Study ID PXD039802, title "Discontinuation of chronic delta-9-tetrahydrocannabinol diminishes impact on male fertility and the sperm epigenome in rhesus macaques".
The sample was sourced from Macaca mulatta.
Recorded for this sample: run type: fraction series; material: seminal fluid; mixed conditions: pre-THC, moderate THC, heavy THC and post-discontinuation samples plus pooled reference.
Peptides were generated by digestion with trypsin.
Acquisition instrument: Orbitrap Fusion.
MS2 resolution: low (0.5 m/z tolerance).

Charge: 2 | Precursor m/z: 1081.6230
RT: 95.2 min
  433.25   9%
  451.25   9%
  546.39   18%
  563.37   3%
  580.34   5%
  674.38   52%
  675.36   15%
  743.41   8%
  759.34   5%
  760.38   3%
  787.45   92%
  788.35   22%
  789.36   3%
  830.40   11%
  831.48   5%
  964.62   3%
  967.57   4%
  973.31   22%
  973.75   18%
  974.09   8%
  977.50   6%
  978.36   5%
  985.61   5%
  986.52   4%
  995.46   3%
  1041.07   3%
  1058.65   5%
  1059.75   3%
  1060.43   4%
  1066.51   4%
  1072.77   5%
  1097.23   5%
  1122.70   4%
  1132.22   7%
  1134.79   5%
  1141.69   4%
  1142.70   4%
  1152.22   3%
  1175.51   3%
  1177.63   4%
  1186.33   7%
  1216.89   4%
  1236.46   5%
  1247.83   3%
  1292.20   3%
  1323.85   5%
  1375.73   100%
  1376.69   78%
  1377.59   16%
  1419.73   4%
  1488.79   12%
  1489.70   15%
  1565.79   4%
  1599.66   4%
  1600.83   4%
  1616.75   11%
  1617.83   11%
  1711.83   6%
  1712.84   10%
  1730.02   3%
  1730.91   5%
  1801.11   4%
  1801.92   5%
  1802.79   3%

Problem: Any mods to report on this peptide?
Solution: Yes. Modification(s): a TMTpro tag on the N-terminus and a TMTpro tag on K14.

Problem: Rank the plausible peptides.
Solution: [TMTpro]-GAIQIPTVTFSYEK[TMTpro]
Est. probability: 0.99

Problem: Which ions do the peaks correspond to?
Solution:
* 433.25 = b2
* 451.25 = y1
* 546.39 = b3
* 563.37 = y2-NH3
* 580.34 = y2
* 674.38 = b4
* 675.36 = b4+i
* 743.41 = y3
* 787.45 = b5
* 788.35 = b5+i
* 830.40 = y4
* 831.48 = y4+i
* 967.57 = b7-H2O
* 977.50 = y5
* 985.61 = b7
* 1060.43 = y6-H2O
* 1072.77 = p-H2O^2
* 1177.63 = y7
* 1375.73 = y9
* 1376.69 = y9+i
* 1419.73 = b11
* 1488.79 = y10
* 1565.79 = b12-NH3
* 1616.75 = y11
* 1617.83 = y11+i
* 1712.84 = y12-NH3
* 1730.02 = y12
* 1801.11 = y13
* 1801.92 = y13+i